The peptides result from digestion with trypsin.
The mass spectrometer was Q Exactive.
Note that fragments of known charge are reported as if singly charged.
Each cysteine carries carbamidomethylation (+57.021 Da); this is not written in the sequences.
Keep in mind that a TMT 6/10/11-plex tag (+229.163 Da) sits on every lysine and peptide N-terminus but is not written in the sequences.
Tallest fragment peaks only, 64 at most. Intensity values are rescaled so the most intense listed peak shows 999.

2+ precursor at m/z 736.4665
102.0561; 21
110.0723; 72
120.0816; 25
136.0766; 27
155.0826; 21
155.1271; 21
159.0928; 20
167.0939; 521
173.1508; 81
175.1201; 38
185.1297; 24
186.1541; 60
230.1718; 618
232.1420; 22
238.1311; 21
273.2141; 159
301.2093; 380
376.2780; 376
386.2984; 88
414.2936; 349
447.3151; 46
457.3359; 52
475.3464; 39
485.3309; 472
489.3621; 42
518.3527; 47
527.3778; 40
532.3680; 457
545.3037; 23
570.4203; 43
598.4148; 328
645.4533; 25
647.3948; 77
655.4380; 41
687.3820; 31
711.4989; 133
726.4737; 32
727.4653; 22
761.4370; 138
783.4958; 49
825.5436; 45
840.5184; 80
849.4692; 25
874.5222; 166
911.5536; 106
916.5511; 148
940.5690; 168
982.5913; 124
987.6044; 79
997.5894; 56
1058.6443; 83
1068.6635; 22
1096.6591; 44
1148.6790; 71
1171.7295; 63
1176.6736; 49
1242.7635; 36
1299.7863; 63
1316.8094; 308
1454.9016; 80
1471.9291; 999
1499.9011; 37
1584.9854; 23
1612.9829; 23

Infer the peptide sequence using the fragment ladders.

For precursor m/z 736.4665 and charge 2+: neutral mass 1470.918 Da.

Reading the y ions from the C-terminus, with water plus a proton (19.018) as the start:
y1 376.2780: +357.2602 = K(+229.16)
y2 475.3464: +99.0684 = V
y3 532.3680: +57.0216 = G
y4 647.3948: +115.0268 = D
y5 761.4370: +114.0422 = N
y6 874.5222: +113.0852 = L/I
y7 987.6044: +113.0822 = L/I
y8 1058.6443: +71.0399 = A
y9 1171.7295: +113.0852 = L/I
Last y -> MH+ (whole peptide): 300.20 = A with the terminal +229.16

Series: b; read from: N-terminus; start: a proton (1.007):
b1 301.2093: +300.2020 = A with the terminal +229.16
b2 414.2936: +113.0843 = L/I
b3 485.3309: +71.0373 = A
b4 598.4148: +113.0839 = L/I
b5 711.4989: +113.0841 = L/I
b6 825.5436: +114.0447 = N
b7 940.5690: +115.0254 = D
b8 997.5894: +57.0204 = G
b9 1096.6591: +99.0697 = V
From the last b ion up to MH+ less water: 357.26 = K(+229.16)

Peptide match ALAILNDGVK; calc. mass 1470.918 Da. Telling L from I takes more than these masses.

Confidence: near certain, 99%
Fragment matches: 376.2780 [y1+], 475.3464 [y2+], 532.3680 [y3+], 647.3948 [y4+], 761.4370 [y5+], 874.5222 [y6+], 987.6044 [y7+], 1058.6443 [y8+], 1171.7295 [y9+], 301.2093 [b1+], 414.2936 [b2+], 485.3309 [b3+], 598.4148 [b4+], 711.4989 [b5+], 825.5436 [b6+], 940.5690 [b7+], 997.5894 [b8+], 1096.6591 [b9+], 273.2141 [a1+], 386.2984 [a2+], 457.3359 [a3+], 570.4203 [a4+], 1068.6635 [a9+], 727.4653 [p-H2O++], 1471.9291 [p+], 185.1297 [int(LA)], 230.1718 [intact tag]